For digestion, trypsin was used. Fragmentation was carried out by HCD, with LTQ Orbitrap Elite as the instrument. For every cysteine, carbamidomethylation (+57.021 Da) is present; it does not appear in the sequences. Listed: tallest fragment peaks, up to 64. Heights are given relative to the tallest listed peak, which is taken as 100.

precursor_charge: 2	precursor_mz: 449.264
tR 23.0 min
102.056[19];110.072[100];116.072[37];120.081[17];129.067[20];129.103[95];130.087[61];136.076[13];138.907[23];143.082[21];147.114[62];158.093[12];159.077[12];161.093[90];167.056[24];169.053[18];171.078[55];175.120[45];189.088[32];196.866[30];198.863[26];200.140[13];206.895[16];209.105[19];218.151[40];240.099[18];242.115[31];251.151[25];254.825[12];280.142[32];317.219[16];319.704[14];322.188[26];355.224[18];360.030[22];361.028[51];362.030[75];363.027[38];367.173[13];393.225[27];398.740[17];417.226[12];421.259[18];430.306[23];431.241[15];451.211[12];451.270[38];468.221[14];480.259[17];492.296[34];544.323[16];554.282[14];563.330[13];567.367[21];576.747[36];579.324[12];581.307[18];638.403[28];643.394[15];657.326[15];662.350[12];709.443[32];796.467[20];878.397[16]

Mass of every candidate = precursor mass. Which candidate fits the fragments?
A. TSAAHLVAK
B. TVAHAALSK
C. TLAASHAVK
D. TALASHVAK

A, i.e. TSAAHLVAK. Matches (b and y ions) = 14 for A, 4 for B, 5 for C and 6 for D.

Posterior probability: 0.99
Interpreted peaks: 110.072 is imm. H, 129.103 is y1-H2O, 130.087 is y1-NH3, 147.114 is y1, 161.093 is a2, 171.078 is b2-H2O, 189.088 is b2, 200.140 is y2-H2O, 218.151 is y2, 242.115 is b3-H2O, 280.142 is int. AAH, 317.219 is y3, 319.704 is y6(2+), 322.188 is int. AHL, 355.224 is y7(2+), 367.173 is int. SAAH, 393.225 is int. AAHL, 398.740 is y8(2+), 421.259 is int. AHLV, 430.306 is y4, 468.221 is b5, 567.367 is y5, 581.307 is b6, 638.403 is y6, 709.443 is y7, 796.467 is y8